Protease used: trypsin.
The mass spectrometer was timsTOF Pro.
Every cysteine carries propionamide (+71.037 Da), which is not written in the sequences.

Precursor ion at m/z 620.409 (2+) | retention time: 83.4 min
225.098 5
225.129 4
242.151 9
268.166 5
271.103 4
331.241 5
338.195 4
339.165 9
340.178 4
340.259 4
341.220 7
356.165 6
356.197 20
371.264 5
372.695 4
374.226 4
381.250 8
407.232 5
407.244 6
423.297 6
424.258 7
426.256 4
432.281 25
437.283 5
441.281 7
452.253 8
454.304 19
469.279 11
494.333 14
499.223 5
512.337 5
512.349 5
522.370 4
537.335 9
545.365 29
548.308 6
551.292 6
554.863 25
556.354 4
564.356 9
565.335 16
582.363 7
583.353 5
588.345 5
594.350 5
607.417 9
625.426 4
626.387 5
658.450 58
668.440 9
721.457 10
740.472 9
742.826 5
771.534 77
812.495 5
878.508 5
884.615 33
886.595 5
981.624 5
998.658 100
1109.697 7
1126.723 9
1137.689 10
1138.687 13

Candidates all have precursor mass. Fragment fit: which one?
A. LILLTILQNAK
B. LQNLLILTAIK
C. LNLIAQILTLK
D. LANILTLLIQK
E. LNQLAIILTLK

Option B: LQNLLILTAIK. In terms of matched b and y ions, the counts are 2 for A, 11 for B, 3 for C, 2 for D and 5 for E.

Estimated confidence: 99%
Peak labels:
242.151,b2
339.165,b3-NH3
340.259,int(LLI)
341.220,int(NLL)
356.197,b3
432.281,y4
441.281,a4
452.253,b4-NH3
454.304,int(NLLI)
469.279,b4
545.365,y5
554.863,y10-H2O(2+)
564.356,b5-H2O
565.335,b5-NH3
582.363,b5
658.450,y6
771.534,y7
884.615,y8
981.624,y9-NH3
998.658,y9
1109.697,y10-NH3
1126.723,y10